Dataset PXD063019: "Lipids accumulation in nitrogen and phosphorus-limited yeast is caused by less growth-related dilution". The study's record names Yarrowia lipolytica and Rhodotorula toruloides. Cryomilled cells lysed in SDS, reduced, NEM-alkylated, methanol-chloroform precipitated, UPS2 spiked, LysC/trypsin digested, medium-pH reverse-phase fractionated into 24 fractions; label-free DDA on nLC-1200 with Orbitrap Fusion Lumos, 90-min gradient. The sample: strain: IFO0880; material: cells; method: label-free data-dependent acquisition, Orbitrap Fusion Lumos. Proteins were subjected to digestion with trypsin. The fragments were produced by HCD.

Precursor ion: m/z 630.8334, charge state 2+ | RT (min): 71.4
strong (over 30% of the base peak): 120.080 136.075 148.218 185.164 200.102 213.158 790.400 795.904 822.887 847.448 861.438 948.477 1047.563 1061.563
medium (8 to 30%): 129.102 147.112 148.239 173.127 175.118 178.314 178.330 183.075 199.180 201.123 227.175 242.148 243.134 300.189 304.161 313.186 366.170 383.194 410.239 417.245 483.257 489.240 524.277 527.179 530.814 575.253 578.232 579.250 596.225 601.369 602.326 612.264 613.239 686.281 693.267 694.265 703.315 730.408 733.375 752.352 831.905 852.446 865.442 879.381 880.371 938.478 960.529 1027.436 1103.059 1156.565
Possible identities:
1. AQLSMEALLER - 0.99
Mods: none
Formula: C53H93N15O18S
Intensity explained: 31%
Cleavages seen: 8 of 10
Source protein: Large ribosomal subunit protein uL29m (FGENESH: predicted gene_14.229, A0A0K3CPB7)
Residues: 227-237
Order not shown by the fragments: A1-Q2, A7-L8
Interpreted peaks:
  175.118 y1
  183.075 b2-NH3
  200.102 b2
  304.161 y2
  313.186 b3
  383.194 b4-NH3
  417.245 y3
  601.369 y5
  730.408 y6
  861.438 y7
  948.477 y8
  1061.563 y9